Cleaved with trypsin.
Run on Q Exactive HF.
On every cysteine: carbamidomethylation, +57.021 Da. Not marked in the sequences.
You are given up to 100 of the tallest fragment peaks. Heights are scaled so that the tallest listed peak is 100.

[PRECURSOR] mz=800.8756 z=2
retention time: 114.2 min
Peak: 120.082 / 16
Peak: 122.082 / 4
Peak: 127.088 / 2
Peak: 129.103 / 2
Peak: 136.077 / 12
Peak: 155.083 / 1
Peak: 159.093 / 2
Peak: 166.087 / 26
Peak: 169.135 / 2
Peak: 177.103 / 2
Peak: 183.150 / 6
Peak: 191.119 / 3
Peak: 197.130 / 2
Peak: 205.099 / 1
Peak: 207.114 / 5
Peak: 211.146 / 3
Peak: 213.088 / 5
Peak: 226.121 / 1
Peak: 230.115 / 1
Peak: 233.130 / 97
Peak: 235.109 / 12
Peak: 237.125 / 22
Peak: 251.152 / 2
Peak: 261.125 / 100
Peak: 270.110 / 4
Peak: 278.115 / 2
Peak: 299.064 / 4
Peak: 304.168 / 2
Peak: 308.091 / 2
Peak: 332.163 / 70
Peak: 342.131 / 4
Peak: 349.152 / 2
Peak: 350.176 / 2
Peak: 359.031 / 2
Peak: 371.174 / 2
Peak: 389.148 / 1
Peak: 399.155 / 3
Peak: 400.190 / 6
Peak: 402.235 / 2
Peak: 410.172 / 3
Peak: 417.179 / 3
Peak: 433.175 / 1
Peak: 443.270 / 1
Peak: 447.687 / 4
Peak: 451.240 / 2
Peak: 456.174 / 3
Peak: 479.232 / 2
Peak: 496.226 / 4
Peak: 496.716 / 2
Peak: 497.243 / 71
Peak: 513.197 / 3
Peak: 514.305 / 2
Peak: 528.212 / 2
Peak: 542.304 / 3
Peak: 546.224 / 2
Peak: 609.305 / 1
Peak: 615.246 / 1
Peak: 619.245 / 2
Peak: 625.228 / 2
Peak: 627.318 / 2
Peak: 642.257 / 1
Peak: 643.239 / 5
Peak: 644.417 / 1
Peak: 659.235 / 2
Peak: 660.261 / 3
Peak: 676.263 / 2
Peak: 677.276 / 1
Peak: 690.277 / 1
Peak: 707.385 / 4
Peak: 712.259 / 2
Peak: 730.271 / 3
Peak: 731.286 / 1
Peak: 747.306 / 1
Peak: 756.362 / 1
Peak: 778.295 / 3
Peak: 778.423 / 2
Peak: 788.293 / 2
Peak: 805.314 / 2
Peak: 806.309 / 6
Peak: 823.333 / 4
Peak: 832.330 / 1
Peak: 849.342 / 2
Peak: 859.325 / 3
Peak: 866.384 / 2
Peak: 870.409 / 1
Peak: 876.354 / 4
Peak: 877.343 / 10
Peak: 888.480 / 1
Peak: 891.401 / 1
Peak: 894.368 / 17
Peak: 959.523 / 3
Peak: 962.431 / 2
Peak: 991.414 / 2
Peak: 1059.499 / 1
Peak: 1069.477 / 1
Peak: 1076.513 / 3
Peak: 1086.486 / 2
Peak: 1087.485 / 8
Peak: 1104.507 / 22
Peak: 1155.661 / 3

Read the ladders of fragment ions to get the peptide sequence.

For precursor m/z 800.8756 and charge 2+: neutral mass 1599.737 Da.

Starting from water plus a proton (19.018), the y series reads from the C-terminus:
y1 166.087: +147.069 = F
y2 237.125: +71.038 = A
y3 400.190: +163.065 = Y
y4 497.243: +97.053 = P
y6 707.385: +210.142 = a gap, perhaps L/I + P
y7 778.423: +71.038 = A
Beyond the last y ion, up to the whole peptide (MH+): 822.32 = a stretch that the mass alone does not identify

From the N-terminus, the b series, with one proton (1.007) as its origin:
b2 205.099: +204.092 = a gap, perhaps F + G
b4 417.179: +212.080 = a gap, perhaps D + P
b5 546.224: +129.045 = E
b6 660.261: +114.037 = N
b7 823.333: +163.072 = Y
b8 894.368: +71.035 = A
b9 991.414: +97.046 = P
b10 1104.507: +113.093 = L/I

What the steps support is [gap 204.092][gap 212.080]ENYAPLPYAF; they leave the rest open. Mass does not tell L from I, so L stands for either.

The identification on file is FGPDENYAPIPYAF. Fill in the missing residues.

- FG: calculated 204.090, observed 204.092
- PD: calculated 212.080, observed 212.080
The peptide's calculated mass is 1599.725 Da.

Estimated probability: 99%
Ions assigned: Imm-F at 120.082 | Imm-Y at 136.077 | y1 at 166.087 | a2 at 177.103 | b2 at 205.099 | y2 at 237.125 | internal GPD at 270.110 | internal YAP at 332.163 | internal PDE at 342.131 | internal NYA at 349.152 | internal GPDE at 399.155 | y3 at 400.190 | b4 at 417.179 | internal PDEN at 456.174 | y4-H2O at 479.232 | y4 at 497.243 | b5-H2O at 528.212 | internal PIPYA at 542.304 | b5 at 546.224 | internal PDENY at 619.245 | b6-H2O at 642.257 | b6-NH3 at 643.239 | b6 at 660.261 | internal PDENYA at 690.277 | y6 at 707.385 | y7 at 778.423 | b7-H2O at 805.314 | b7-NH3 at 806.309 | b7 at 823.333 | b8-H2O at 876.354 | b8-NH3 at 877.343 | b8 at 894.368 | b9 at 991.414 | a10 at 1076.513 | b10-NH3 at 1087.485 | b10 at 1104.507